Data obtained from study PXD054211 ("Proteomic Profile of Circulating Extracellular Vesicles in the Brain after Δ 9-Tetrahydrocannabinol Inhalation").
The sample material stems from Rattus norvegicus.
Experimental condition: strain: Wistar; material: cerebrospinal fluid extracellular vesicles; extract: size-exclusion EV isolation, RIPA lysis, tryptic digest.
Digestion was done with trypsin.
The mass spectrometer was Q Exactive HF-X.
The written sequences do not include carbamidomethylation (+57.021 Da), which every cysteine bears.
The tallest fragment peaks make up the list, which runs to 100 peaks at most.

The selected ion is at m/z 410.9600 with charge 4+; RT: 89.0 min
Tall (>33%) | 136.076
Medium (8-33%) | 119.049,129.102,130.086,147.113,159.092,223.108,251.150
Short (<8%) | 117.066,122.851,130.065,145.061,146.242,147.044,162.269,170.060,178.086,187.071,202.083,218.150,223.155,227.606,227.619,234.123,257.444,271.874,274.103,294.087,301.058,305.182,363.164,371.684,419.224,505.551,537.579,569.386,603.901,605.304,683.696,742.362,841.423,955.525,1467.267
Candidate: YSGELHLVHWNSAK 0.99
PTMs: none; Calculated monoisotopic mass: 1639.8107 Da; Precursor mass error: +0.1 ppm; Intensity explained: 74%; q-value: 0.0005; Protein: Carbonic anhydrase 1 (Ca1, B0BNN3); Neutral mass: 1639.811 Da; Residues the ladder does not order: Y1-L7
Peak annotations: int. SG-CO (117.066), y1-H2O (129.102), y1-NH3 (130.086), immonium Y (136.076), int. SG (145.061), y1 (147.113), immonium W (159.092), int. GE (187.071), int. NS (202.083), y2 (218.150), a2 (223.108), int. LH-CO (223.155), int. LH (251.150), int. SGE (274.103), y3 (305.182), y6²⁺ (371.684), y4 (419.224), y5 (605.304), y6 (742.362), y7 (841.423)